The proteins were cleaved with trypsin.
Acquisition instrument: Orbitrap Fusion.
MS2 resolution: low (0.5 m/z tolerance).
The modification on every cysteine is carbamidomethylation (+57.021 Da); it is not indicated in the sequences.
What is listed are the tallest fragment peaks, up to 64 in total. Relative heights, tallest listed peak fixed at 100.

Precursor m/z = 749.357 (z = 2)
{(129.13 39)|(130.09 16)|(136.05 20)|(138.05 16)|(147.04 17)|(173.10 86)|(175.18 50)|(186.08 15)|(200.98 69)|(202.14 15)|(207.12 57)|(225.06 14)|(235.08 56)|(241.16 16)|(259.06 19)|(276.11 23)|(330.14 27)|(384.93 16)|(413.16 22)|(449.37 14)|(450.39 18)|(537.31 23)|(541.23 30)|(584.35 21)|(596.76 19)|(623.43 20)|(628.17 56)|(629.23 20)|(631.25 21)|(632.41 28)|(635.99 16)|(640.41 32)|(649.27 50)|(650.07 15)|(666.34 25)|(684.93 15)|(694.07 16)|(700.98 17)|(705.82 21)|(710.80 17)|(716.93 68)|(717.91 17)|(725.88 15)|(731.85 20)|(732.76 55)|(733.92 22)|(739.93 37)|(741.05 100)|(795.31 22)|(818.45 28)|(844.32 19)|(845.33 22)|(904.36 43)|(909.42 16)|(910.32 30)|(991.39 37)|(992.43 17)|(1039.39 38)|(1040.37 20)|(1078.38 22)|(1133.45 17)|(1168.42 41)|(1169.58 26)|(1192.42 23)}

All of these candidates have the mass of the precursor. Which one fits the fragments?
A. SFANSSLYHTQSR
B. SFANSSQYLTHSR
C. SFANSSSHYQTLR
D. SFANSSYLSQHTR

Result: D, SFANSSYLSQHTR.

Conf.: 0.99
Annotated peaks: {"175.18": "y1", "276.11": "y2", "413.16": "y3", "541.23": "y4", "628.17": "y5", "904.36": "y7", "991.39": "y8", "1078.38": "y9", "1192.42": "y10", "596.76": "y10++", "632.41": "y11++", "705.82": "y12++", "235.08": "b2", "259.06": "y2-NH3", "207.12": "a2", "739.93": "precursor-H2O++", "136.05": "Imm-Y", "629.23": "y5 isotope", "992.43": "y8 isotope"}